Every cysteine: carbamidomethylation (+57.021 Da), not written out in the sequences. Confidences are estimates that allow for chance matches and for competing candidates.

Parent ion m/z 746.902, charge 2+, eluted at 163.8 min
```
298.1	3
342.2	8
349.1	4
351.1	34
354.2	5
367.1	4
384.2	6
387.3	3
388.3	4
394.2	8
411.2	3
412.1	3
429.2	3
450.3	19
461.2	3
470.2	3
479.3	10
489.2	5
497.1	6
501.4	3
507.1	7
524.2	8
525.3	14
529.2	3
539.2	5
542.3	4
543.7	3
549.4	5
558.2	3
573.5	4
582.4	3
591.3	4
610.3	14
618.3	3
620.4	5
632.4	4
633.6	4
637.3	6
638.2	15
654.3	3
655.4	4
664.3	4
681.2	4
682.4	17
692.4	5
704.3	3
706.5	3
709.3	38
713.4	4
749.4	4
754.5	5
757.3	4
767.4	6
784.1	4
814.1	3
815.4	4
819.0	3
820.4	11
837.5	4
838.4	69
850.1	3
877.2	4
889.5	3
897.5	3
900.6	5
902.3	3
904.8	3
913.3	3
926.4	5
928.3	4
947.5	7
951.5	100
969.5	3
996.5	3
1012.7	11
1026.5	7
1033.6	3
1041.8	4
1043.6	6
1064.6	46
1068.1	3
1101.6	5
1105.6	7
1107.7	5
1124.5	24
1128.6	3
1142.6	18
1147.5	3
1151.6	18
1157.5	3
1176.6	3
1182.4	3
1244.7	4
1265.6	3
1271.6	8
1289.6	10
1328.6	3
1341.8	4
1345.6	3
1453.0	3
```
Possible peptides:
  LGGNSLLECVVFGK: 0.99
PTMs: only the fixed ones
Monoisotopic mass: 1491.7756 Da
Bond coverage: 10 of 13
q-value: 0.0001
Observed mass: 1491.789 Da
Order not shown by the fragments: L1-G3, G13-K14
Peaks accounted for:
351.1 y3
450.3 y4
549.4 y5
709.3 y6
838.4 y7
951.5 y8
1064.6 y9
1151.6 y10
1265.6 y11
342.2 b4
429.2 b5
542.3 b6
655.4 b7
1043.6 b10
1142.6 b11
1289.6 b12
820.4 y7-H2O
411.2 b5-H2O
524.2 b6-H2O
525.3 b6-NH3
637.3 b7-H2O
638.2 b7-NH3
767.4 b8-NH3
926.4 b9-H2O
1026.5 b10-NH3
1124.5 b11-H2O
1271.6 b12-H2O
1328.6 b13-H2O

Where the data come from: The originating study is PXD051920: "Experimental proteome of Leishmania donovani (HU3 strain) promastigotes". Sample source (organism): Leishmania donovani. Sample conditions: strain: HU3; material: promastigote cells; time: mid-logarithmic growth phase; medium: RPMI with 10% fetal bovine serum and hemin. Cleaved with trypsin. Measured on LTQ Orbitrap Velos. Fragment m/z values are accurate only to about 0.5.